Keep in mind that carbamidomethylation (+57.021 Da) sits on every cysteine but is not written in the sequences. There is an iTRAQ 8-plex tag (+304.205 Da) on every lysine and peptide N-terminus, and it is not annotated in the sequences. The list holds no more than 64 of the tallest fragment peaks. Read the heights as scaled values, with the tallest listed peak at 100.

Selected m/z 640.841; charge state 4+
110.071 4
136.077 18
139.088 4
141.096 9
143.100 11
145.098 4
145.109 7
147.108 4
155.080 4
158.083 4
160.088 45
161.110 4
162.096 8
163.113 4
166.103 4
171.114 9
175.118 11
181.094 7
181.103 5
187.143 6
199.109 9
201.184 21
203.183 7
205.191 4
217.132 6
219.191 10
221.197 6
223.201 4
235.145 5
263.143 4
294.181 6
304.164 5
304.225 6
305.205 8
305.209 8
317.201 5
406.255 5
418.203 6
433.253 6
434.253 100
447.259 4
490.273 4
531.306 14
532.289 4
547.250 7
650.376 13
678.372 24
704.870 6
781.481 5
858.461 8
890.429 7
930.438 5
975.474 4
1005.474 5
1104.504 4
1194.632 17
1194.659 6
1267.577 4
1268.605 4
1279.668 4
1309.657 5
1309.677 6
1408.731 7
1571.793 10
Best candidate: EPFPTIYVDSQKENER, probability 99%
Share of listed intensity explained: 50% | Cleavages seen: 12 of 15 | Taxon: Mus musculus | Precursor neutral mass: 2559.335 Da | Order taken from the database: P4-I6, S10-Q11
Ion assignments:
y1 175.118
y2 304.164
y3 418.203
y4 547.250
y5²⁺ 490.273
y7 1194.632
y8 1309.657
y9 1408.731
y9²⁺ 704.870
y10 1571.793
b1 434.253
b2 531.306
b3 678.372
b5-H2O 858.461
a1 406.255
a3 650.376
int(PT-CO) 171.114
int(PT) 199.109
immonium Y 136.077
intact tag 305.209

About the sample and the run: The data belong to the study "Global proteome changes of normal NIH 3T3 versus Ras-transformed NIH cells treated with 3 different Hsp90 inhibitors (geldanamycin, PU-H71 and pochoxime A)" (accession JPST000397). Sample source (organism): Mus musculus. Sample details: material: cultured fibroblast cells; time: 24 h treatment; medium: DMEM with 10% fetal bovine serum; mixed in run: normal NIH-3T3 and Ras-transformed NIH-3T3 cells treated with vehicle (DMSO), geldanamycin, PU-H71 or pochoxime A. Proteins were proteolysed with trypsin. The instrument in this experiment was TripleTOF 5600.